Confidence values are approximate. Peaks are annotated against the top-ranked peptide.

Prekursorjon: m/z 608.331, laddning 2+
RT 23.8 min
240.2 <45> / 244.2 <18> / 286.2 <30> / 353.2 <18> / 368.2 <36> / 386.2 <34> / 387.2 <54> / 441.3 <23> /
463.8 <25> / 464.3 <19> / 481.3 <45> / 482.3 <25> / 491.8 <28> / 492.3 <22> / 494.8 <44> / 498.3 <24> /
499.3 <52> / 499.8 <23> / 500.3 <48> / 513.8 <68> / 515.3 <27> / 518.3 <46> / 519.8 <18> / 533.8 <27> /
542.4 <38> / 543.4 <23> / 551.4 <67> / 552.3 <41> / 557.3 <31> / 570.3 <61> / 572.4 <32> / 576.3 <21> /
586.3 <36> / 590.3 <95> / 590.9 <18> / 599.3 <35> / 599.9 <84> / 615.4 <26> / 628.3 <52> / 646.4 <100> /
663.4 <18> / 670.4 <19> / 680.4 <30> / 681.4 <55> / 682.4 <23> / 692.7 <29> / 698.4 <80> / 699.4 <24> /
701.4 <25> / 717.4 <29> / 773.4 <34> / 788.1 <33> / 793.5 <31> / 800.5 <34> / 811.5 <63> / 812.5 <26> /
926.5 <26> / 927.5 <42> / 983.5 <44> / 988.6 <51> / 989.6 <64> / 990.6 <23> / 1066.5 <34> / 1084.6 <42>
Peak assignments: 240.2 b2-H2O | 368.2 b3-H2O | 386.2 b3 | 463.8 b8++ | 481.3 b4-H2O | 492.3 b9++ | 499.3 b4 | 518.3 y5 | 570.3 b5 | 599.3 p-H2O++ | 646.4 y6 | 670.4 a6 | 680.4 b6-H2O | 698.4 b6 | 717.4 y7 | 793.5 b7-H2O | 811.5 b7 | 926.5 b8 | 983.5 b9 | 1066.5 b10-H2O | 1084.6 b10
Best match: EKQLAQIDGTL
ID confidence: near certain
Mods: none | Chemical formula: C52H90N14O19 | Calculated monoisotopic mass: 1214.6507 Da | Intensity explained: 37% | Cleavages seen: 8 of 10 | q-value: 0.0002 | Observed mass: 1214.647 Da | Order not fixed by the main ion series: E1-Q3

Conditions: Organism of origin: Homo sapiens. Proteolytic enzyme: chymotrypsin. Instrument of acquisition: timsTOF Pro 2. Fragments were measured at unit resolution, so match them within 0.5 m/z.